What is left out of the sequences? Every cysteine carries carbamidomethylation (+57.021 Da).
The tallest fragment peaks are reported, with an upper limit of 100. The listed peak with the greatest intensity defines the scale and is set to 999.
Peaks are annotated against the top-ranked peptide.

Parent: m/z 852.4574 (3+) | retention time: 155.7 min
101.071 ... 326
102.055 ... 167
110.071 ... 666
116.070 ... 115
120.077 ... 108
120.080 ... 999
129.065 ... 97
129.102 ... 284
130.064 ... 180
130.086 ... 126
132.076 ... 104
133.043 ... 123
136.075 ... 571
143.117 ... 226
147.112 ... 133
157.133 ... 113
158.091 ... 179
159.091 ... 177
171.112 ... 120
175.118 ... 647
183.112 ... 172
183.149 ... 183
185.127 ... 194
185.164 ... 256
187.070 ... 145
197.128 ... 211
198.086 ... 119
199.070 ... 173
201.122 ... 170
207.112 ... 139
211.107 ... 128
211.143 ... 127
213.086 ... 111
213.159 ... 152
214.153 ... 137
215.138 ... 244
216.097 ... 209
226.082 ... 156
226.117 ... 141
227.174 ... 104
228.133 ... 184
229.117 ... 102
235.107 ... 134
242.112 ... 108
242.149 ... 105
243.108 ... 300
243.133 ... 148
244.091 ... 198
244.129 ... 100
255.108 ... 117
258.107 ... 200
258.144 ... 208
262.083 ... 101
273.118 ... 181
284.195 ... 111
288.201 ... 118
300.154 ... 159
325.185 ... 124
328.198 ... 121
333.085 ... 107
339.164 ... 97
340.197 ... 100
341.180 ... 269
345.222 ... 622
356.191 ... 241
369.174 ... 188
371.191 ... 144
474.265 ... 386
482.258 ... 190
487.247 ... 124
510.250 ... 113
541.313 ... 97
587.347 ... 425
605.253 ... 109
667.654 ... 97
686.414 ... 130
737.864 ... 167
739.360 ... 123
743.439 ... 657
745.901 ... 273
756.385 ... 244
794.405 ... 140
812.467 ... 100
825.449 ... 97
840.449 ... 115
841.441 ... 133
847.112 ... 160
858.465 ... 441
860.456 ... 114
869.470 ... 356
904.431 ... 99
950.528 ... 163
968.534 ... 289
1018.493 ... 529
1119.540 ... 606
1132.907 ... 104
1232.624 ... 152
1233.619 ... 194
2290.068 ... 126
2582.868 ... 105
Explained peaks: [(743.439, "y7"), (175.118, "y1"), (345.222, "y3"), (1119.540, "y10"), (1018.493, "y9"), (858.465, "y8"), (587.347, "y5"), (474.265, "y4"), (869.470, "b9"), (101.071, "a1"), (243.108, "internal-NQ"), (968.534, "b10"), (185.164, "internal-LV-28"), (756.385, "b8"), (215.138, "internal-LT"), (356.191, "internal-LNQ"), (143.117, "internal-GL-28"), (197.128, "internal-LT-18"), (216.097, "b2"), (258.144, "internal-SGL"), (258.107, "internal-DAA"), (185.127, "internal-AL"), (1233.619, "y11+i"), (482.258, "b5-17"), (369.174, "b4-17"), (228.133, "internal-LN"), (273.118, "b3"), (158.091, "y1-17"), (199.070, "b2-17"), (201.122, "internal-LD-28"), (102.055, "imm E"), (737.864, "y13^2"), (950.528, "b10-18"), (300.154, "internal-LDA"), (213.159, "internal-LV"), (1232.624, "y11"), (243.133, "internal-LE"), (187.070, "internal-DA"), (371.191, "internal-LDAA"), (794.405, "y14^2"), (214.153, "internal-QL-28"), (841.441, "y8-17"), (686.414, "y6"), (133.043, "imm C(cam)"), (739.360, "b8-17"), (328.198, "y3-17"), (171.112, "internal-GL"), (198.086, "b2-18"), (288.201, "y2"), (255.108, "b3-18"), (840.449, "y8-18"), (157.133, "internal-AL-28"), (284.195, "internal-GLL"), (333.085, "internal-CN(+0.98)G"), (242.149, "internal-QL"), (227.174, "internal-LL"), (229.117, "internal-LD"), (262.083, "internal-TC")]
Putative IDs:
1. QSGLLDAALVLNQLTCN(+0.98)GVLEGIR | 0.99
Mods: deamidation on N17
Calculated mass: 2554.3425 Da
Matched intensity: 63%
Bonds covered: 17 of 23
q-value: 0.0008
Measured neutral mass: 2554.350 Da
Order not fixed by the main ion series: Q1-S2, L4-A8, N12-Q13

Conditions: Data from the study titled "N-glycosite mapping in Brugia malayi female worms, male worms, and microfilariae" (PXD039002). Organism: Brugia malayi. Conditions of this sample: material: microfilariae; time: microfilariae; treatment: PNGase F deglycosylation in 18O water; extract: total tryptic peptides (no enrichment). Proteins were proteolysed with trypsin. Data were collected with HCD fragmentation on Q Exactive.